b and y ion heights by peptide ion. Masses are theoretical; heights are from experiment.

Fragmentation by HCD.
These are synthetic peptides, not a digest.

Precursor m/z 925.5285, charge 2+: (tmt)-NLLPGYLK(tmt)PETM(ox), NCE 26
267.10	1	y2
344.21	7	b1
457.30	24	b2
493.20	14	y4
570.38	100	b3
640.84	4	y9²⁺
667.43	1	b4
679.43	34	b8²⁺
724.46	2	b5
792.48	15	b10²⁺
843.01	16	b11²⁺
850.45	6	y5
887.52	5	b6
963.54	3	y6
1000.60	4	b7
1183.62	1	y8
1280.68	29	y9
1357.86	5	b8
1393.76	2	y10

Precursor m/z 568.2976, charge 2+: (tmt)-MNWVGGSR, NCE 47
175.12	51	y1
262.15	7	y2
319.17	6	y3
331.17	2	y6²⁺
361.21	39	b1
376.19	22	y4
475.25	100	b2
661.33	44	b3
760.40	5	b4
775.38	10	y7
817.42	3	b5
874.44	2	b6

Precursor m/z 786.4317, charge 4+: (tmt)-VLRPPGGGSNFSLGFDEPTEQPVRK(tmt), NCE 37
266.69	1	y2²⁺
299.72	3	b3²⁺
329.24	14	b1
364.75	10	y4²⁺
376.28	29	y1
395.24	1	y8³⁺
425.28	2	b6²⁺
428.78	53	y5²⁺
442.32	7	b2
482.30	3	b8²⁺
493.30	4	y6²⁺
525.82	4	b9²⁺
532.38	2	y2
543.83	1	y7²⁺
582.84	25	b10²⁺
592.35	96	y8²⁺
598.42	10	b3
611.33	2	y14³⁺
656.37	29	b11²⁺
656.87	100	y9²⁺
699.89	56	b12²⁺
714.39	20	y10²⁺
727.38	2	y17³⁺
728.50	10	y4
756.43	27	b13²⁺
784.94	40	b14²⁺
787.92	13	y11²⁺
816.43	57	y12²⁺
849.10	6	y22³⁺
856.56	6	y5
858.48	10	b15²⁺
872.98	19	y13²⁺
915.99	76	b16²⁺
916.49	94	y14²⁺
923.15	3	b24³⁺
938.83	6	y24³⁺
980.51	40	b17²⁺
990.03	3	y15²⁺
1079.56	4	b19²⁺
1144.08	6	b20²⁺
1164.67	5	b10
1183.70	13	y8
1273.15	5	y22²⁺
1312.74	5	y9
1398.77	3	b12

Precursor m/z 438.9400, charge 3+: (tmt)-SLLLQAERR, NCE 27
166.11	100	y2²⁺
175.12	20	y1
230.63	1	y3²⁺
266.15	5	y4²⁺
317.20	2	b1
330.18	7	y5²⁺
331.22	3	y2
386.72	4	y6²⁺
430.29	16	b2
460.26	3	y3
499.81	2	y8²⁺
531.30	6	y4
543.37	34	b3
570.85	13	b8²⁺
656.45	10	b4
659.36	2	y5
784.51	2	b5
855.55	1	b6
984.59	11	b7

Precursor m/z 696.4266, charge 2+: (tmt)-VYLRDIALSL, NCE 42
132.10	19	y1
219.13	43	y2
329.24	38	b1
332.22	2	y3
438.76	100	b5²⁺
492.30	35	b2
495.30	19	b6²⁺
530.82	38	b7²⁺
587.36	16	b8²⁺
605.39	27	b3
630.88	10	b9²⁺
761.49	1	b4
787.47	7	y7
876.51	7	b5
900.55	4	y8
989.60	5	b6
1060.64	7	b7
1063.61	15	y9
1173.72	2	b8

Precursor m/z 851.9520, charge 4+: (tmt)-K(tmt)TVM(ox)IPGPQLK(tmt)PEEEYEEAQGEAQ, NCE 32
147.08	76	y1
218.11	67	y2
294.22	2	b1²⁺
344.74	2	b2²⁺
394.28	5	b3²⁺
404.18	8	y4
467.79	20	b4²⁺
524.34	48	b5²⁺
532.24	5	y5
572.86	5	b6²⁺
587.43	4	b1
601.37	17	b7²⁺
633.07	100	b11³⁺
708.43	7	b13³⁺
713.93	12	b9²⁺
751.45	12	b14³⁺
770.47	8	b10²⁺
794.46	29	b15³⁺
848.82	27	b16³⁺
891.83	39	b17³⁺
934.84	48	b18³⁺
949.10	35	b11²⁺
958.52	22	b19³⁺
1001.21	10	b20³⁺
1047.66	18	b5
1063.23	4	b22³⁺
1126.67	5	b14²⁺
1191.19	5	b15²⁺
1337.24	4	b17²⁺

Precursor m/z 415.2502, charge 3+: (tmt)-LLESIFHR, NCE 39
156.59	9	y2²⁺
175.12	74	y1
230.13	8	y3²⁺
312.18	47	y2
343.25	100	b1
456.34	76	b2
459.25	97	y3
572.33	14	y4
585.38	80	b3
659.36	15	y5
672.41	46	b4
788.40	2	y6

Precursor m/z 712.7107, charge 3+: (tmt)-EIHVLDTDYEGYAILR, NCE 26
175.12	9	y1
305.18	82	b3²⁺
354.72	82	b4²⁺
411.26	27	b5²⁺
468.77	73	b6²⁺
472.32	36	y4
519.30	18	b7²⁺
576.81	100	b8²⁺
609.36	45	b3
658.34	27	b9²⁺
692.41	55	y6
708.42	18	b4
722.86	36	b10²⁺
751.37	9	b11²⁺
821.45	45	y7
868.42	9	b13²⁺
981.51	18	b15²⁺
984.51	27	y8
1099.54	18	y9
1200.59	18	y10
1315.62	36	y11
1428.70	18	y12

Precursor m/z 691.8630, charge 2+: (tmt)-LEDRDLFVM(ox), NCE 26
166.05	23	y1
265.12	14	y2
343.25	7	b1
412.19	3	y3
429.73	26	b5²⁺
472.30	12	b2
486.27	8	b6²⁺
525.27	7	y4
559.81	22	b7²⁺
587.32	30	b3
609.34	100	b8²⁺
796.40	25	y6
858.45	14	b5
911.43	10	y7
971.54	5	b6
1040.47	12	y8
1118.60	9	b7
1217.67	14	b8